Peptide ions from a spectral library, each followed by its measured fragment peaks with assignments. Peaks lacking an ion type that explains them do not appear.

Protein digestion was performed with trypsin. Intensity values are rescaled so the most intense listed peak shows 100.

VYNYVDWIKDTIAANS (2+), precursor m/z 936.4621
mz = 136.076 | h = 80 | assignment = Imm-Y
mz = 143.081 | h = 12 | assignment = int. AA
mz = 159.092 | h = 27 | assignment = Imm-W
mz = 186.088 | h = 28 | assignment = int. AN
mz = 187.144 | h = 12 | assignment = int. TI-28
mz = 202.082 | h = 31 | assignment = y2-18
mz = 203.066 | h = 48 | assignment = y2-17
mz = 215.139 | h = 12 | assignment = int. TI
mz = 220.093 | h = 51 | assignment = y2
mz = 235.144 | h = 64 | assignment = a2
mz = 244.129 | h = 15 | assignment = int. KD
mz = 250.119 | h = 28 | assignment = int. YN-28
mz = 257.124 | h = 14 | assignment = int. AAN
mz = 263.139 | h = 46 | assignment = b2
mz = 273.119 | h = 15 | assignment = y3-18
mz = 274.101 | h = 23 | assignment = y3-17
mz = 278.114 | h = 51 | assignment = int. YN
mz = 291.130 | h = 10 | assignment = y3
mz = 344.155 | h = 10 | assignment = y4-18
mz = 345.140 | h = 12 | assignment = y4-17
mz = 377.183 | h = 100 | assignment = b3
mz = 441.175 | h = 19 | assignment = int. YNY
mz = 512.248 | h = 29 | assignment = a4
mz = 540.245 | h = 38 | assignment = b4
mz = 690.337 | h = 11 | assignment = b11-18^2
mz = 754.343 | h = 11 | assignment = b6
mz = 819.421 | h = 30 | assignment = y8
mz = 923.402 | h = 11 | assignment = b7-17
mz = 932.493 | h = 14 | assignment = y9
mz = 1036.476 | h = 12 | assignment = b8-17
mz = 1053.509 | h = 18 | assignment = b8
mz = 1233.611 | h = 16 | assignment = y11
mz = 1296.637 | h = 15 | assignment = b10
mz = 1380.661 | h = 13 | assignment = b11-17
mz = 1397.688 | h = 20 | assignment = b11
Reliability: very strong, 99%

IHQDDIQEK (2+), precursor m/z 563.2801
mz = 84.045 | h = 4 | assignment = Imm-E-18
mz = 84.081 | h = 16 | assignment = Imm-K-17
mz = 86.097 | h = 21 | assignment = Imm-L/I
mz = 101.071 | h = 8 | assignment = Imm-Q
mz = 101.108 | h = 3 | assignment = Imm-K
mz = 102.055 | h = 4 | assignment = Imm-E
mz = 110.072 | h = 32 | assignment = Imm-H
mz = 129.102 | h = 39 | assignment = y1-18
mz = 130.086 | h = 12 | assignment = y1-17
mz = 147.113 | h = 23 | assignment = y1
mz = 223.155 | h = 22 | assignment = a2
mz = 242.149 | h = 2 | assignment = int. IQ
mz = 251.150 | h = 79 | assignment = b2
mz = 258.145 | h = 11 | assignment = y2-18
mz = 266.125 | h = 2 | assignment = int. HQ
mz = 276.156 | h = 11 | assignment = y2
mz = 359.118 | h = 3 | assignment = int. QDD
mz = 379.209 | h = 13 | assignment = b3
mz = 386.203 | h = 6 | assignment = y3-18
mz = 387.188 | h = 7 | assignment = y3-17
mz = 404.213 | h = 6 | assignment = y3
mz = 472.203 | h = 3 | assignment = int. QDDI
mz = 500.278 | h = 3 | assignment = y4-17
mz = 506.738 | h = 100 | assignment = y8^2
mz = 517.301 | h = 14 | assignment = y4
mz = 554.271 | h = 10 | assignment = precursor-18^2
mz = 554.768 | h = 12 | assignment = precursor-17^2
mz = 609.260 | h = 12 | assignment = b5
mz = 632.323 | h = 6 | assignment = y5
mz = 694.353 | h = 2 | assignment = a6
mz = 722.345 | h = 9 | assignment = b6
mz = 747.349 | h = 19 | assignment = y6
mz = 850.403 | h = 6 | assignment = b7
mz = 857.393 | h = 9 | assignment = y7-18
mz = 858.384 | h = 23 | assignment = y7-17
mz = 875.411 | h = 52 | assignment = y7
mz = 1012.481 | h = 2 | assignment = y8
Reliability: very strong, 99%

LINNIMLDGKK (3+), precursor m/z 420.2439
mz = 87.056 | h = 11 | assignment = Imm-N
mz = 88.040 | h = 7 | assignment = Imm-D
mz = 104.053 | h = 61 | assignment = Imm-M
mz = 129.102 | h = 75 | assignment = y1-18
mz = 130.086 | h = 13 | assignment = y1-17
mz = 147.113 | h = 27 | assignment = y1
mz = 186.123 | h = 26 | assignment = int. GK
mz = 199.180 | h = 100 | assignment = a2
mz = 200.139 | h = 16 | assignment = int. IN-28
mz = 217.136 | h = 12 | assignment = int. IM-28
mz = 227.175 | h = 23 | assignment = b2
mz = 228.134 | h = 17 | assignment = int. IN
mz = 229.093 | h = 52 | assignment = int. NN
mz = 245.132 | h = 7 | assignment = int. IM
mz = 275.207 | h = 10 | assignment = y2
mz = 301.149 | h = 7 | assignment = int. DGK
mz = 332.228 | h = 40 | assignment = y3
mz = 341.219 | h = 13 | assignment = b3
mz = 342.176 | h = 34 | assignment = int. INN
mz = 427.265 | h = 10 | assignment = a4
mz = 438.235 | h = 8 | assignment = b4-17
mz = 447.256 | h = 41 | assignment = y4
mz = 455.261 | h = 43 | assignment = b4
mz = 508.265 | h = 10 | assignment = y9-17^2
mz = 516.776 | h = 21 | assignment = y9^2
mz = 540.348 | h = 7 | assignment = a5
mz = 551.314 | h = 8 | assignment = b5-17
mz = 560.340 | h = 63 | assignment = y5
mz = 568.345 | h = 17 | assignment = b5
mz = 573.324 | h = 8 | assignment = y10^2
mz = 691.380 | h = 74 | assignment = y6
mz = 804.465 | h = 27 | assignment = y7
mz = 918.507 | h = 12 | assignment = y8
mz = 1032.547 | h = 6 | assignment = y9
Reliability: very strong, 99%

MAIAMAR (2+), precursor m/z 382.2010
mz = 86.097 | h = 100 | assignment = Imm-L/I
mz = 104.053 | h = 24 | assignment = Imm-M
mz = 112.087 | h = 2 | assignment = Imm-R-17
mz = 157.133 | h = 31 | assignment = int. AI-28
mz = 158.092 | h = 2 | assignment = y1-17
mz = 175.090 | h = 23 | assignment = a2
mz = 175.118 | h = 17 | assignment = y1
mz = 185.128 | h = 11 | assignment = int. AI
mz = 203.085 | h = 17 | assignment = b2
mz = 229.129 | h = 2 | assignment = y2-17
mz = 316.168 | h = 1 | assignment = b3
mz = 377.193 | h = 6 | assignment = y3
mz = 448.233 | h = 20 | assignment = y4
mz = 561.318 | h = 18 | assignment = y5
mz = 632.355 | h = 9 | assignment = y6
Reliability: very strong, 99%